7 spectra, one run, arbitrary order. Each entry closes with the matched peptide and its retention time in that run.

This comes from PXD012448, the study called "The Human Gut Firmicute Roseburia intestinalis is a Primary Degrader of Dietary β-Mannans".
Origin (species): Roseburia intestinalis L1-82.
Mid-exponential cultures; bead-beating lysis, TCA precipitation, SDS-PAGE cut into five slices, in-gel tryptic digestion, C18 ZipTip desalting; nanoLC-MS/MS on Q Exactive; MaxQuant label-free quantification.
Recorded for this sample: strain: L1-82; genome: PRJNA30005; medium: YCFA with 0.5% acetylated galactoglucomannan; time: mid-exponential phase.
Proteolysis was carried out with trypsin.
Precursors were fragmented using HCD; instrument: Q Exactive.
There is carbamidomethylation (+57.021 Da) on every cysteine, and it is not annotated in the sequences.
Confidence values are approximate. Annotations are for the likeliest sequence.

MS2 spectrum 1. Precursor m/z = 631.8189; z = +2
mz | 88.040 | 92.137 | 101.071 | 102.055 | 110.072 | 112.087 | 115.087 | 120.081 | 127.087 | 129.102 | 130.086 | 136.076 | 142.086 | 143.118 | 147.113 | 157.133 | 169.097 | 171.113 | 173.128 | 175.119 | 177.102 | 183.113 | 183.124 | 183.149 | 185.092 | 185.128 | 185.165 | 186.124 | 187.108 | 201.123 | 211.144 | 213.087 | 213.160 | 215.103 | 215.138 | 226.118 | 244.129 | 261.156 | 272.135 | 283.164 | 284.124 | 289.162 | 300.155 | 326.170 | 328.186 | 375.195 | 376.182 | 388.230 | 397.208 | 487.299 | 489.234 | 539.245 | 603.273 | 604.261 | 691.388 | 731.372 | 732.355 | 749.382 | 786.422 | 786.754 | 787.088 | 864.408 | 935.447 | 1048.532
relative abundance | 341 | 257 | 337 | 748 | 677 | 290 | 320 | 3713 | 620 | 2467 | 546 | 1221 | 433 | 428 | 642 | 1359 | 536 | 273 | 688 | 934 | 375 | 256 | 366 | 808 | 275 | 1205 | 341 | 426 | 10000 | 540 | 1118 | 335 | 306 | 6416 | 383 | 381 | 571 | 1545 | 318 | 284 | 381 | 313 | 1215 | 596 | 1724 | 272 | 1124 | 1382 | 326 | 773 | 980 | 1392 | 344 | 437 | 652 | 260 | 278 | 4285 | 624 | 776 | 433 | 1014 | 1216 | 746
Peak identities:
88.040 → a(1)
129.102 → y(1)-H2O
130.086 → y(1)-NH3
136.076 → imm(Y)
147.113 → y(1)
157.133 → int(LA-CO)
183.149 → int(PL-CO)
185.092 → int(DP-CO)
185.128 → int(LA)
185.165 → int(VL-CO)
187.108 → a(2)
211.144 → int(PL)
213.087 → int(DP)
213.160 → int(VL)
215.103 → b(2)
244.129 → y(2)-NH3
261.156 → y(2)
284.124 → int(ADP)
300.155 → int(LAD)
326.170 → int(DPL)
328.186 → b(3)
375.195 → y(6)++
376.182 → y(3)
397.208 → int(LADP)
489.234 → int(DPLY)
539.245 → y(4)
603.273 → int(PLYN(+0.98)N)
732.355 → y(6)-NH3
749.382 → y(6)
864.408 → y(7)
935.447 → y(8)
1048.532 → y(9)
Assignment: DVLADPLYN(+0.98)NK
Estimated probability: 0.98
tR = 33.9 min

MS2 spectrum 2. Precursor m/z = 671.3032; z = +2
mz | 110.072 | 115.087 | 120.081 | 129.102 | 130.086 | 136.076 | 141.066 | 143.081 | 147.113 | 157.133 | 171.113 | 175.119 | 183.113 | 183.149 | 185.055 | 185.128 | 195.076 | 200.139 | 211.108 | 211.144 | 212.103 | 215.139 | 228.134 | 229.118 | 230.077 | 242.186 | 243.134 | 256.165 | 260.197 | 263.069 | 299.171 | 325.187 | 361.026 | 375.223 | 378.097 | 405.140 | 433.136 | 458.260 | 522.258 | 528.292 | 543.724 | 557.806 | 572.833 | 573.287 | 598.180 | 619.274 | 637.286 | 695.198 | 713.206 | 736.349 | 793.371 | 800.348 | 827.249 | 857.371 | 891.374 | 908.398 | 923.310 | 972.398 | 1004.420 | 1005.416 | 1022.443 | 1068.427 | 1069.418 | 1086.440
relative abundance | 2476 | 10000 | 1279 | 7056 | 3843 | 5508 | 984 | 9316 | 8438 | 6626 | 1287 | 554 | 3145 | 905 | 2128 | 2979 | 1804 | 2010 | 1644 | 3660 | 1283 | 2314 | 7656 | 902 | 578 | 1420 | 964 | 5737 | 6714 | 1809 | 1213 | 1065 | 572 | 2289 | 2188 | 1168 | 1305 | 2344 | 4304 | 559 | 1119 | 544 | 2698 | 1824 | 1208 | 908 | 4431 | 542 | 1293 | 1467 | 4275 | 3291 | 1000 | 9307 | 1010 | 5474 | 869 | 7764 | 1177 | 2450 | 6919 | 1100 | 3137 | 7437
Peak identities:
115.087 → a(2)
129.102 → y(1)-H2O
130.086 → y(1)-NH3
136.076 → imm(Y)
143.081 → b(2)
147.113 → y(1)
157.133 → int(AI-CO)
185.128 → int(AI)
200.139 → int(IN-CO)
228.134 → int(IN)
229.118 → int(DI)
230.077 → int(NN(+0.98))
242.186 → y(2)-H2O
256.165 → b(3)
260.197 → y(2)
263.069 → int(DM(+15.99))
299.171 → int(AIN)
375.223 → y(3)
378.097 → int(DM(+15.99)D)
458.260 → y(4)-CH4SO
522.258 → y(4)
543.724 → y(9)++
573.287 → y(5)-CH4SO
619.274 → y(5)-H2O
637.286 → y(5)
736.349 → y(6)-CH4SO
793.371 → y(7)-CH4SO
800.348 → y(6)
857.371 → y(7)
908.398 → y(8)-CH4SO
972.398 → y(8)
1022.443 → y(9)-CH4SO
1068.427 → y(9)-H2O
1069.418 → y(9)-NH3
1086.440 → y(9)
Assignment: AAINN(+0.98)GYDM(+15.99)DIK
Estimated probability: 0.99
tR = 18.2 min

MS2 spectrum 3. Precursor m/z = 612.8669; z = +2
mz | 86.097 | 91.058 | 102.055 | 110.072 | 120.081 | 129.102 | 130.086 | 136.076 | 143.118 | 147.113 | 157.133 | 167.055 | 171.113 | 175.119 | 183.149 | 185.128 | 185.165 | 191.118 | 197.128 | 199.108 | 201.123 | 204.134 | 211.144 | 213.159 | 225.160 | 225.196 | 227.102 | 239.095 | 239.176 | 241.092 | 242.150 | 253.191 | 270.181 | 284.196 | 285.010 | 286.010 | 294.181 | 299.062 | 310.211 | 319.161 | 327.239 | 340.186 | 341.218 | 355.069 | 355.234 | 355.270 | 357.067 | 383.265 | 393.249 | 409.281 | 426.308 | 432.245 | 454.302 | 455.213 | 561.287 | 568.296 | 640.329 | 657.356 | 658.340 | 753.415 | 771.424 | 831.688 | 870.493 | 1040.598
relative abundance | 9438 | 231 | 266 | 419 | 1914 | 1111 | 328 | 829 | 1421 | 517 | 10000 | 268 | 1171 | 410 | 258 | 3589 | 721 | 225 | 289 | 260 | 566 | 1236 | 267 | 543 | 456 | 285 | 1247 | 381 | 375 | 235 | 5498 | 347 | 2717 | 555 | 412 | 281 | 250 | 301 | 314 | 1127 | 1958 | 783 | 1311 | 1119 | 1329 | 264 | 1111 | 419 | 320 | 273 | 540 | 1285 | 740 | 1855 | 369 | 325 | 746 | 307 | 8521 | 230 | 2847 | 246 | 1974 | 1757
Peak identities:
86.097 → imm(L/I)
102.055 → imm(E)
129.102 → y(1)-H2O
130.086 → y(1)-NH3
143.118 → int(IG-CO)
147.113 → y(1)
157.133 → a(2)
171.113 → int(IG)
183.149 → int(IP-CO)
185.128 → b(2)
185.165 → int(LV-CO)
199.108 → int(PE-CO)
204.134 → y(2)
211.144 → int(IP)
213.159 → int(LV)
227.102 → int(PE)
242.150 → b(3)
270.181 → int(GLV)
284.196 → int(IGL)
310.211 → int(VIP)
319.161 → y(3)
327.239 → a(4)
340.186 → int(IPE)
355.234 → b(4)
383.265 → int(IGLV)
426.308 → a(5)
432.245 → y(4)
454.302 → b(5)
455.213 → int(PELN(+0.98))
561.287 → y(5)
640.329 → y(6)-H2O
658.340 → y(6)
753.415 → y(7)-H2O
771.424 → y(7)
870.493 → y(8)
1040.598 → y(10)
Assignment: AIGLVIPELN(+0.98)GK
Estimated probability: 0.99
tR = 45.9 min

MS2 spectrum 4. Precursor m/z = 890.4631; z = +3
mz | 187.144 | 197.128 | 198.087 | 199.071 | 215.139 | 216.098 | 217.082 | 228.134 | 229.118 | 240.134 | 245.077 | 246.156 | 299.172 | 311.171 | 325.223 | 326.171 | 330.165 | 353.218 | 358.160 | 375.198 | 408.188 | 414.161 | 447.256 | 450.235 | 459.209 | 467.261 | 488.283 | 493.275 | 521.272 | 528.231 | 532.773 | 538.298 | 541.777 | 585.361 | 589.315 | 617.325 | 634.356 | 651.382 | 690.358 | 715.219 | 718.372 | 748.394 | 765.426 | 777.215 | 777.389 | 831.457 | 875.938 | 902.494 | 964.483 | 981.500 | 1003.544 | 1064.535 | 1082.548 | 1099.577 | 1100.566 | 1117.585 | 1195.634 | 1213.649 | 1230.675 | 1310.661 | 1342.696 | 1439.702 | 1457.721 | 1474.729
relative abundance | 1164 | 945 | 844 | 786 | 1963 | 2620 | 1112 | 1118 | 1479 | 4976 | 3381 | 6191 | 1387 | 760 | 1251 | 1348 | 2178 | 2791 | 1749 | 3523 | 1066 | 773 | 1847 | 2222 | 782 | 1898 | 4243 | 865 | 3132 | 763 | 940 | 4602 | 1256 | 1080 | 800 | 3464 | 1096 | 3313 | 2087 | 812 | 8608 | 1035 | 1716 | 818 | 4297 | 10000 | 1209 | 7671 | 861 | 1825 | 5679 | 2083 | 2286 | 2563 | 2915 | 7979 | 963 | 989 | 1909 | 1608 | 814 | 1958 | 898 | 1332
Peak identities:
187.144 → int(TL-CO)
197.128 → int(TL-H2O)
198.087 → int(NT-H2O)
199.071 → int(SE-H2O)
215.139 → int(TL)
216.098 → int(NT)
217.082 → int(SE)
228.134 → int(LN)
229.118 → int(LD)
240.134 → b(3)
245.077 → int(DE)
246.156 → y(2)
299.172 → int(ALN)
325.223 → a(4)
330.165 → int(TLD)
353.218 → b(4)
358.160 → int(LDE)
375.198 → y(3)
450.235 → b(5)-NH3
459.209 → int(ETLD)
467.261 → b(5)
488.283 → y(4)
521.272 → b(6)-NH3
538.298 → b(6)
617.325 → y(5)
634.356 → b(7)-NH3
651.382 → b(7)
718.372 → y(6)
748.394 → b(8)-NH3
765.426 → b(8)
831.457 → y(7)
902.494 → y(8)
981.500 → b(10)
1003.544 → y(9)
1064.535 → b(11)-H2O
1082.548 → b(11)
1099.577 → y(10)-H2O
1100.566 → y(10)-NH3
1117.585 → y(10)
1195.634 → b(12)
1213.649 → y(11)-NH3
1230.675 → y(11)
1310.661 → b(13)
1342.696 → y(12)-NH3
1439.702 → b(14)
1457.721 → y(13)-NH3
1474.729 → y(13)
Assignment: PAALNALNSETLDELNTALTEIEAR
Estimated probability: 0.99
tR = 67.0 min

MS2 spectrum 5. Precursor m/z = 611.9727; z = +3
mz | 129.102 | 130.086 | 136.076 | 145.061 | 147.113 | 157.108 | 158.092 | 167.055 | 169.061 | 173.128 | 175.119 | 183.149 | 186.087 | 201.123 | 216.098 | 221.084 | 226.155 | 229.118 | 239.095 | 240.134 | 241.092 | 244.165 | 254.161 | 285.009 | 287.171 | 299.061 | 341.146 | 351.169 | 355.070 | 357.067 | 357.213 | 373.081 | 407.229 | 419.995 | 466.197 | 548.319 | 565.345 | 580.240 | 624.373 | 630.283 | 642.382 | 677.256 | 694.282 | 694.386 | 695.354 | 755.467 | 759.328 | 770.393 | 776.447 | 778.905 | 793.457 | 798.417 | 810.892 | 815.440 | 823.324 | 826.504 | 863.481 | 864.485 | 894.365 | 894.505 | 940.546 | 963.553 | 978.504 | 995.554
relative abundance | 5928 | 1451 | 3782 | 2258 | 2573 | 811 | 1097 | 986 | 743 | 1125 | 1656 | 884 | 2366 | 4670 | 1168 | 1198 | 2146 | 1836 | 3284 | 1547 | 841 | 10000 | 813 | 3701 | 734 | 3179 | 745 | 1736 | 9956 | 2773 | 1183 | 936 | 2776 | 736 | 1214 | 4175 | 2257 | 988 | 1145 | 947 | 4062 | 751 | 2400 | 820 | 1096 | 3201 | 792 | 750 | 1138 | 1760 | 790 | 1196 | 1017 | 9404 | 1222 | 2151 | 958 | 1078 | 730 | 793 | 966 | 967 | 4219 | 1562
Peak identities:
129.102 → y(1)-H2O
130.086 → y(1)-NH3
147.113 → y(1)
287.171 → y(3)-CH4SO
351.169 → y(3)
466.197 → y(4)
580.240 → y(5)
624.373 → b(6)-H2O
630.283 → y(6)-CH4SO
642.382 → b(6)
677.256 → y(6)-NH3
694.282 → y(6)
755.467 → b(7)
759.328 → y(7)-CH4SO
823.324 → y(7)
826.504 → b(8)
894.365 → y(8)
940.546 → b(9)
Assignment: KLLESAIANAENNN(+0.98)GM(+15.99)K
Estimated probability: 0.98
tR = 19.4 min

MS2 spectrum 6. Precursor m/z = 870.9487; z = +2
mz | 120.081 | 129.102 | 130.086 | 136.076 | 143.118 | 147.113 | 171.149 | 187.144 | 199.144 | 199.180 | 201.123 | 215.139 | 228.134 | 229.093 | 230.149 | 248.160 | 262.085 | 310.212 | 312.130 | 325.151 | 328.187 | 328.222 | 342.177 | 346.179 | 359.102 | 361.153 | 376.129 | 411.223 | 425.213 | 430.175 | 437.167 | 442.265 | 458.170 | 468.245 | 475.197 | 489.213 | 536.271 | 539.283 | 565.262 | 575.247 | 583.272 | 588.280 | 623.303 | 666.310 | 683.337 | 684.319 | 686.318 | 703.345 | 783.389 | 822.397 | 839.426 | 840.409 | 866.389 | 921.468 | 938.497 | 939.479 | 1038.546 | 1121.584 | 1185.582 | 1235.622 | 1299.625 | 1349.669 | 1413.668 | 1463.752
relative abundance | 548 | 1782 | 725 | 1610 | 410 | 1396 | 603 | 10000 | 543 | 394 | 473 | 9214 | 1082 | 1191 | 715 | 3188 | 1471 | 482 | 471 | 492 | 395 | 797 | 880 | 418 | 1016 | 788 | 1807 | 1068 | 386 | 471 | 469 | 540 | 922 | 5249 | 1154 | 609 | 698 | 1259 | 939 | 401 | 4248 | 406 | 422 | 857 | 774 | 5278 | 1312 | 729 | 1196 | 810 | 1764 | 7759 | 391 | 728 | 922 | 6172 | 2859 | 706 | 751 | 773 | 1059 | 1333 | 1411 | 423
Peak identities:
129.102 → y(1)-H2O
130.086 → y(1)-NH3
136.076 → imm(Y)
147.113 → y(1)
171.149 → int(VV-CO)
187.144 → a(2)
199.144 → int(VV)
201.123 → int(VT)
215.139 → b(2)
228.134 → int(IN)
229.093 → int(NN)
230.149 → y(2)-H2O
248.160 → y(2)
262.085 → int(NM(+15.99))
310.212 → b(3)-H2O
328.222 → b(3)
342.177 → int(INN)
346.179 → int(M(+15.99)VV)
361.153 → int(NM(+15.99)V)
376.129 → int(NNM(+15.99))
411.223 → y(3)
437.167 → int(TN(+0.98)GY)
442.265 → b(4)
468.245 → y(4)
475.197 → int(NNM(+15.99)V)
489.213 → int(INNM(+15.99))
539.283 → b(5)-NH3
565.262 → y(5)-H2O
583.272 → y(5)
666.310 → y(6)-H2O
684.319 → y(6)
686.318 → b(6)-NH3
703.345 → b(6)
783.389 → y(7)
822.397 → y(8)-H2O
840.409 → y(8)
921.468 → y(9)-H2O
939.479 → y(9)
1038.546 → y(10)
1121.584 → y(11)-CH4SO
1185.582 → y(11)
1235.622 → y(12)-CH4SO
1299.625 → y(12)
1349.669 → y(13)-CH4SO
1413.668 → y(13)
Assignment: TLINNM(+15.99)VVGVTN(+0.98)GYTK
Estimated probability: 0.99
tR = 31.7 min

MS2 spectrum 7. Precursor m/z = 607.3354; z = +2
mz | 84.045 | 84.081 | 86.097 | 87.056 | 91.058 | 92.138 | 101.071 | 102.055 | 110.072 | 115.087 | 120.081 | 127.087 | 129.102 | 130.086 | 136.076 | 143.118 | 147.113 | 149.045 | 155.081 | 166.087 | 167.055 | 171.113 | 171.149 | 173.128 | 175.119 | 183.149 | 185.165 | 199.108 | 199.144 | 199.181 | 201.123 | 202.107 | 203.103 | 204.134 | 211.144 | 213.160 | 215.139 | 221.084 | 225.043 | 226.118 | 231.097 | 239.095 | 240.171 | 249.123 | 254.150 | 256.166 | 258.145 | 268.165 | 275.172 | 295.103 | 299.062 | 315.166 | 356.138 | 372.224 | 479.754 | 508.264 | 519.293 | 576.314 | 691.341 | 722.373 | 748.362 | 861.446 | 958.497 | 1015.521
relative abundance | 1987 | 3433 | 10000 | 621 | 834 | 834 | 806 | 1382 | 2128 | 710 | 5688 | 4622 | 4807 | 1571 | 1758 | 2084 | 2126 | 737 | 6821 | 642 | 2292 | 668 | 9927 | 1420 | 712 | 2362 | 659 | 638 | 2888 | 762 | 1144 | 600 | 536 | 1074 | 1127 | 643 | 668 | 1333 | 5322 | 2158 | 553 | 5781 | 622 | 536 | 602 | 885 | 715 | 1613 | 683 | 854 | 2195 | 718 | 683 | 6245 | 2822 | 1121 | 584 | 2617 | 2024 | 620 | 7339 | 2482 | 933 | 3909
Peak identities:
84.045 → imm(Q-NH3)
84.081 → imm(K-NH3)
86.097 → imm(L/I)
101.071 → imm(Q)
120.081 → imm(F)
127.087 → int(GP-CO)
129.102 → y(1)-H2O
130.086 → y(1)-NH3
143.118 → int(LG-CO)
147.113 → y(1)
155.081 → int(GP)
171.113 → int(LG)
171.149 → a(2)
183.149 → int(PL-CO)
199.144 → b(2)
211.144 → int(PL)
226.118 → int(PQ)
254.150 → int(VGP)
256.166 → b(3)
258.145 → y(2)-NH3
268.165 → int(GPL)
275.172 → y(2)
372.224 → y(3)
479.754 → y(9)++
508.264 → y(10)++
519.293 → y(4)
576.314 → y(5)
691.341 → y(6)
748.362 → y(7)
861.446 → y(8)
958.497 → y(9)
1015.521 → y(10)
Assignment: VVGPLGN(+0.98)GFPQK
Estimated probability: 0.99
tR = 30.0 min